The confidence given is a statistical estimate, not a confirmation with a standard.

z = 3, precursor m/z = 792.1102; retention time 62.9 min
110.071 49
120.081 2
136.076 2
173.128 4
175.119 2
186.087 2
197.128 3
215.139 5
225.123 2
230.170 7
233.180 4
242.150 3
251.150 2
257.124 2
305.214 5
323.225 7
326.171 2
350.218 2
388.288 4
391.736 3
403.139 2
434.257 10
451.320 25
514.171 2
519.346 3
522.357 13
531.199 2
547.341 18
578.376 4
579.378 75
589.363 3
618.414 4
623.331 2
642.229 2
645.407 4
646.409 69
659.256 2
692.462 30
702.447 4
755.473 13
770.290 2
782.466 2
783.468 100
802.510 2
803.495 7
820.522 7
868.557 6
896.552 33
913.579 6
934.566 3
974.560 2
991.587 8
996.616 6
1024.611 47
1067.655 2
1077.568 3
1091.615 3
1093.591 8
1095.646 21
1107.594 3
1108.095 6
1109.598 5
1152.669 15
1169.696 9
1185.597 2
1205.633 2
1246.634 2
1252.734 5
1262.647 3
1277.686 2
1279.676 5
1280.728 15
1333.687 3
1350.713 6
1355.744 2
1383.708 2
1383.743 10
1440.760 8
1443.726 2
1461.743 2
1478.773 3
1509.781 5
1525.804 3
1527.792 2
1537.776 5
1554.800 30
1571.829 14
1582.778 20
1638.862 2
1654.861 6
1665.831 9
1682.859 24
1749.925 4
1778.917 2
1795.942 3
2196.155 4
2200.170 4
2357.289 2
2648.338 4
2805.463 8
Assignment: (tmtpro)-EIVHIQAGQCGNQIGAK(tmtpro), probability 50%; alternatively (tmtpro)-EIVHLQAGQCGNQIGAK(tmtpro), probability 50%
Measured neutral mass: 2373.309 Da
Assignments under the best match:
* 783.468 = b4
* 579.378 = y3
* 646.409 = b3
* 110.071 = Imm-H
* 1024.611 = b6
* 896.552 = b5
* 1554.800 = b12
* 692.462 = y4
* 451.320 = y1
* 1682.859 = b13
* 1095.646 = b7
* 547.341 = b2
* 1152.669 = b8
* 1280.728 = b9
* 755.473 = a4
* 522.357 = y2
* 434.257 = b1
* 1383.743 = b10
* 1665.831 = b13-NH3
* 1440.760 = b11
* 991.587 = y7
* 820.522 = y5
* 803.495 = y5-NH3
* 868.557 = a5
* 1654.861 = a13
* 996.616 = a6
* 1350.713 = y11
* 305.214 = cleaved tag
* 1537.776 = b12-NH3
* 1279.676 = y10
* 1252.734 = a9
* 618.414 = a3
* 1333.687 = y11-NH3
* 1262.647 = y10-NH3
* 519.346 = a2
* 934.566 = y6
* 242.150 = int. IQ
* 1077.568 = y8-NH3
* 1795.942 = b14
* 1478.773 = y12
* 1461.743 = y12-NH3
* 403.139 = int. QCGN
* 257.124 = int. QAG
* 1205.633 = y9-NH3
* 1067.655 = a7
* 1778.917 = b14-NH3
* 350.218 = int. IVH
* 251.150 = int. HI
* 974.560 = y7-NH3
* 1355.744 = a10
* 186.087 = int. GQ

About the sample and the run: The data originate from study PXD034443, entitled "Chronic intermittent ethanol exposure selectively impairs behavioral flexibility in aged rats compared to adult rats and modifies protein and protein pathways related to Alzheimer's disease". Sample from Rattus norvegicus. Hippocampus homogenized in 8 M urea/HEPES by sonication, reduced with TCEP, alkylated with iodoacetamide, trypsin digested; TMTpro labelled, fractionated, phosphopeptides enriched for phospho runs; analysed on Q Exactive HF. Sample details: material: hippocampus; time: young adult (8 weeks old at start); tmt mix: ethanol gavage and water gavage rats; fraction: 24. The protease here was trypsin. These spectra were measured on Q Exactive HF.